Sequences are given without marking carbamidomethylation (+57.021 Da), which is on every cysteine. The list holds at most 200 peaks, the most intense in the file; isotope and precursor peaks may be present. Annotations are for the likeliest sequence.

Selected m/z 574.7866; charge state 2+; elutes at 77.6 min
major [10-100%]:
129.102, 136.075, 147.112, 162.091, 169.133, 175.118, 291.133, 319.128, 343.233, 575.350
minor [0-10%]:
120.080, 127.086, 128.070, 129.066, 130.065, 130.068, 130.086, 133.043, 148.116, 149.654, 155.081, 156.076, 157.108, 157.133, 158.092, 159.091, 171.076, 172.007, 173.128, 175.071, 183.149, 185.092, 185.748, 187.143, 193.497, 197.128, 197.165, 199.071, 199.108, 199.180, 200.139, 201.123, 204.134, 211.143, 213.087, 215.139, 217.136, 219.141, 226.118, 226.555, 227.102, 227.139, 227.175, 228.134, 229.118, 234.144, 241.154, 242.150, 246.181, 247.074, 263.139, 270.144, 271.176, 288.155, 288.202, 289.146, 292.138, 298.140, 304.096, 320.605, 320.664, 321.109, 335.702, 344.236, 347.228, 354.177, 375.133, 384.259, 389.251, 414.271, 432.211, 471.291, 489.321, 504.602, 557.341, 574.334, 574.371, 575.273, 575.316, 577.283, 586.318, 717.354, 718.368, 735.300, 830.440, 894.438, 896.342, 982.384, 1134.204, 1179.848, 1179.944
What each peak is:
y1 +K 147.11
y2 +V 246.18
y3 +P 343.23
y4 +A 414.27
y5 +G 471.29
y6 +D 586.32
y7 +M 717.35
y8 +I 830.44
b2 +[Delta:H(2)C(2)]-YE 319.13
b3 +I 432.21
b6 +MDG 735.30
y1-H2O 129.10
y1-NH3 130.09
a1 162.09
a2 291.13
int GAP 226.12
int MDG 304.10
int MDGA 375.13
Y immonium 136.08
y1 13C 148.12
a2 13C 292.14
y3 13C 344.24
Potential peptides:
* [Delta:H(2)C(2)]-YEIMDGAPVK (0.85)
Modifications: an acetaldehyde adduct on the N-terminus | Precursor mass error: +0.3 ppm | Cleavages seen: 8 of 9 | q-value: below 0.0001 | Neutral mass: 1147.559 Da | Stretches of unproven order: Y1-E2

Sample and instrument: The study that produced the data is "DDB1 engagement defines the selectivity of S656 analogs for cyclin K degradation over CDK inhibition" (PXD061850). Sample source (organism): Homo sapiens. Sample details: strain: OCI-AML5; material: cells. Protease for the digest: trypsin. Spectra from Q Exactive HF, fragmentation method HCD.